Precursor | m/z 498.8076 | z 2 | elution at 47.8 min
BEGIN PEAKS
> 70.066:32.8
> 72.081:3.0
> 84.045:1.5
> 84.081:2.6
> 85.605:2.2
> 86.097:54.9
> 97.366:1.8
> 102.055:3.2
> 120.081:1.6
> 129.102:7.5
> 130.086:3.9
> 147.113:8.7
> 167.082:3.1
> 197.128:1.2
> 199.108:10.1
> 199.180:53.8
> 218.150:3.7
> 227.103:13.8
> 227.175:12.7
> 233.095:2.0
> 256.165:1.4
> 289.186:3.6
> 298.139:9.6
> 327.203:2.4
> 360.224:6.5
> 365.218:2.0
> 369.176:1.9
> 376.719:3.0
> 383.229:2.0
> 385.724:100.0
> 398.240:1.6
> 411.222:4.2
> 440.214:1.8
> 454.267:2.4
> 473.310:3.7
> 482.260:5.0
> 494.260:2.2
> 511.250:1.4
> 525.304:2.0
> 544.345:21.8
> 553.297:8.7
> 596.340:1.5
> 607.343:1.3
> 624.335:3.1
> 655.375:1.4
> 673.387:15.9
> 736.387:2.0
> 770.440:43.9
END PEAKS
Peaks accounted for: 70.066 P immonium, 84.045 E-H2O immonium, 84.081 K-NH3 immonium, 86.097 L/I immonium, 102.055 E immonium, 129.102 y1-H2O, 130.086 y1-NH3, 147.113 y1, 199.108 internal PE-CO, 199.180 a2, 218.150 y2, 227.103 internal PE, 227.175 b2, 256.165 internal ALA, 289.186 y3, 298.139 internal PEA, 327.203 internal ALAA, 360.224 y4, 376.719 y8-H2O^2, 385.724 y8^2, 411.222 internal IPEA, 473.310 y5, 482.260 internal PEALA, 544.345 y6, 553.297 internal PEALAA, 655.375 y7-H2O, 673.387 y7, 770.440 y8
Leading candidate: LIPEALAAAK (confidence 99%)
Share of listed intensity explained: 92% | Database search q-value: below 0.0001

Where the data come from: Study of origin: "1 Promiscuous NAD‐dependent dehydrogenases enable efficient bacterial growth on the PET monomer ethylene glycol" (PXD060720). Sample from Paracoccus denitrificans SD1. Experimental condition: material: cells. Digestion was done with trypsin. Instrument: Orbitrap Exploris 480 (fragmentation by HCD).